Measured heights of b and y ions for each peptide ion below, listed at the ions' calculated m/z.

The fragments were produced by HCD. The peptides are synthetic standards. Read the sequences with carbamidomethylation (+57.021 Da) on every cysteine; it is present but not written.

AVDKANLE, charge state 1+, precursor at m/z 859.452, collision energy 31
> 485.272 <999> (b5)
> 712.399 <669> (b7)
> 599.315 <529> (b6)
> 414.235 <340> (b4)
> 574.320 <260> (y5)
> 689.346 <250> (y6)
> 286.140 <150> (b3)
> 171.113 <120> (b2)

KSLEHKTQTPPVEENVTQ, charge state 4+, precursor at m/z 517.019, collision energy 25
> 147.076 <999> (y1)
> 859.939 <901> (b15^2)
> 248.124 <557> (y2)
> 573.628 <508> (b15^3)
> 640.334 <426> (b17^3)
> 416.563 <410> (b11^3)
> 802.918 <360> (b14^2)
> 673.875 <311> (b12^2)
> 738.396 <246> (b13^2)
> 384.212 <229> (b10^3)
> 535.614 <180> (b14^3)
> 527.288 <164> (b9^2)
> 909.473 <164> (b16^2)
> 606.651 <147> (b16^3)
> 449.586 <131> (b12^3)
> 492.600 <131> (b13^3)
> 575.814 <98> (b10^2)
> 624.341 <65> (b11^2)
> 719.321 <49> (y6)
> 476.764 <33> (b8^2)
> 590.278 <33> (y5)
> 347.193 <16> (y3)
> 461.235 <16> (y4)
> 595.320 <16> (b5)
> 1053.569 <16> (b9)

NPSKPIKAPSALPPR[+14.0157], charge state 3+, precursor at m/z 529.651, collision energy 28
> 383.240 <999> (y3)
> 751.446 <979> (y7)
> 376.227 <889> (y7^2)
> 580.861 <689> (y11^2)
> 654.393 <490> (y6)
> 567.361 <310> (y5)
> 496.324 <260> (y4)
> 212.103 <250> (b2)
> 688.425 <250> (y13^2)
> 822.483 <250> (y8)
> 836.499 <240> (b8)
> 644.909 <190> (y12^2)
> 475.793 <180> (y9^2)
> 189.135 <160> (y1)
> 427.230 <120> (b4)
> 411.745 <110> (y8^2)
> 418.753 <100> (b8^2)
> 286.187 <50> (y2)
> 299.135 <40> (b3)
> 736.951 <40> (y14^2)
> 765.462 <40> (b7)

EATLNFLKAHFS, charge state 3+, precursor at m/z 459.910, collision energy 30
> 482.256 <999> (y8^2)
> 589.309 <759> (y5)
> 538.798 <749> (y9^2)
> 702.393 <430> (y6)
> 253.118 <420> (y2)
> 425.235 <340> (y7^2)
> 461.214 <260> (y4)
> 849.462 <260> (y7)
> 963.505 <230> (y8)
> 390.177 <190> (y3)
> 106.050 <110> (y1)
> 201.087 <90> (b2)
> 351.700 <60> (y6^2)
> 295.158 <40> (y5^2)
> 624.840 <40> (y11^2)
> 302.135 <30> (b3)

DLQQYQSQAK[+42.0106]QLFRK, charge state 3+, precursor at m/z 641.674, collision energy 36
> 1147.658 <999> (y9)
> 932.568 <839> (y7)
> 691.425 <729> (y5)
> 861.531 <589> (y6)
> 563.366 <509> (y4)
> 229.118 <490> (b2)
> 574.333 <450> (y9^2)
> 450.282 <440> (y3)
> 1060.626 <390> (y8)
> 719.894 <360> (y11^2)
> 303.214 <350> (y2)
> 1275.717 <340> (y10)
> 638.362 <200> (y10^2)
> 357.177 <180> (b3)
> 1438.780 <160> (y11)
> 466.787 <140> (y7^2)
> 431.269 <120> (y6^2)
> 783.923 <110> (y12^2)
> 147.113 <90> (y1)
> 530.817 <70> (y8^2)
> 485.235 <60> (b4)
> 847.952 <30> (y13^2)
> 648.299 <20> (b5)

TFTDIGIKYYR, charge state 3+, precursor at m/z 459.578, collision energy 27
> 564.806 <999> (y9^2)
> 456.769 <380> (y7^2)
> 638.340 <210> (y10^2)
> 629.341 <180> (y4)
> 799.446 <110> (y6)
> 514.282 <100> (y8^2)
> 249.123 <90> (b2)
> 501.246 <80> (y3)
> 400.227 <60> (y6^2)
> 175.119 <20> (y1)
> 315.174 <20> (y4^2)
> 338.182 <20> (y2)
> 742.425 <20> (y5)
> 912.530 <20> (y7)
> 1027.557 <10> (y8)

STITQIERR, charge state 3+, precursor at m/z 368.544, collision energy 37
> 401.730 <999> (y6^2)
> 175.119 <969> (y1)
> 458.272 <330> (y7^2)
> 166.114 <290> (y2^2)
> 331.220 <230> (y2)
> 189.087 <210> (b2)
> 351.206 <170> (y5^2)
> 573.347 <100> (y4)
> 802.453 <100> (y6)
> 460.263 <90> (y3)
> 287.177 <80> (y4^2)
> 701.405 <50> (y5)
> 508.796 <20> (y8^2)

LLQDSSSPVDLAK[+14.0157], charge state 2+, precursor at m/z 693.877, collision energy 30
> 1032.521 <999> (y10)
> 656.398 <769> (y6)
> 917.494 <619> (y9)
> 830.462 <440> (y8)
> 743.430 <420> (y7)
> 1160.579 <400> (y11)
> 227.175 <290> (b2)
> 345.250 <250> (y3)
> 580.793 <140> (y11^2)
> 460.277 <120> (y4)
> 232.166 <110> (y2)
> 355.234 <110> (b3)
> 328.703 <70> (y6^2)
> 161.128 <60> (y1)
> 470.261 <60> (b4)
> 637.335 <40> (y12^2)
> 372.219 <30> (y7^2)
> 557.293 <30> (b5)
> 559.345 <30> (y5)
> 1273.663 <30> (y12)

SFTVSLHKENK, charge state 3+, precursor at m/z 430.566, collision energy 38
> 855.468 <999> (y7)
> 518.293 <949> (y4)
> 655.352 <949> (y5)
> 261.156 <669> (y2)
> 328.180 <569> (y5^2)
> 390.198 <549> (y3)
> 147.113 <539> (y1)
> 235.108 <529> (b2)
> 428.238 <490> (y7^2)
> 768.436 <260> (y6)
> 477.772 <210> (y8^2)
> 384.722 <150> (y6^2)
> 528.296 <80> (y9^2)
> 336.155 <70> (b3)
> 954.537 <40> (y8)

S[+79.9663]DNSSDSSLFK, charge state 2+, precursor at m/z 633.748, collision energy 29
> 870.420 <999> (y8)
> 783.388 <579> (y7)
> 294.181 <300> (y2)
> 581.329 <260> (y5)
> 696.356 <260> (y6)
> 147.113 <250> (y1)
> 984.463 <120> (y9)
> 494.297 <100> (y4)
> 407.265 <70> (y3)
> 283.033 <50> (b2)
> 397.076 <40> (b3)
> 492.735 <40> (y9^2)
> 1099.490 <40> (y10)

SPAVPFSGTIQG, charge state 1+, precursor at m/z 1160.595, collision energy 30
> 806.404 <999> (y8)
> 256.129 <539> (b3)
> 355.198 <320> (b4)
> 844.420 <120> (b9)
> 204.098 <90> (y2)
> 599.319 <80> (b6)
> 185.092 <70> (b2)
> 562.283 <70> (y6)
> 905.473 <60> (y9)
> 957.504 <60> (b10)
> 317.182 <50> (y3)
> 452.250 <50> (b5)
> 686.351 <50> (b7)
> 1085.563 <30> (b11)

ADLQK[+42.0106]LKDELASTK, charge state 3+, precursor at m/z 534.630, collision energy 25
> 708.409 <999> (y12^2)
> 765.922 <509> (y13^2)
> 651.867 <430> (y11^2)
> 587.838 <310> (y10^2)
> 187.071 <140> (b2)
> 763.383 <110> (y7)
> 446.243 <90> (y8^2)
> 502.785 <80> (y9^2)
> 406.230 <50> (y4)
> 519.314 <40> (y5)
> 711.404 <40> (b6)
> 300.155 <30> (b3)
> 598.320 <30> (b5)
> 648.356 <30> (y6)
> 335.193 <20> (y3)
> 420.253 <20> (b7^2)
> 477.766 <20> (b8^2)
> 542.288 <20> (b9^2)
> 428.214 <10> (b4)
> 891.478 <10> (y8)
> 1004.562 <10> (y9)
> 1083.568 <10> (b9)

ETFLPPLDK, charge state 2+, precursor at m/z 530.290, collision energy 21
> 569.329 <999> (y5)
> 829.482 <120> (y7)
> 378.166 <80> (b3)
> 682.413 <80> (y6)
> 231.098 <70> (b2)
> 491.250 <50> (b4)
> 472.277 <40> (y4)
> 415.245 <30> (y7^2)
> 285.168 <10> (y5^2)
> 341.710 <10> (y6^2)

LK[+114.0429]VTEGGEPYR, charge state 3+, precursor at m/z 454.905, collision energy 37
> 435.235 <999> (y3)
> 175.119 <310> (y1)
> 678.321 <230> (y6)
> 338.182 <210> (y2)
> 218.121 <190> (y3^2)
> 621.299 <90> (y5)
> 455.298 <60> (b3)
> 564.278 <60> (y4)
> 356.229 <50> (b2)
> 807.363 <50> (y7)
> 556.345 <30> (b4)
> 799.431 <30> (b7)
> 908.411 <20> (y8)
> 685.388 <10> (b5)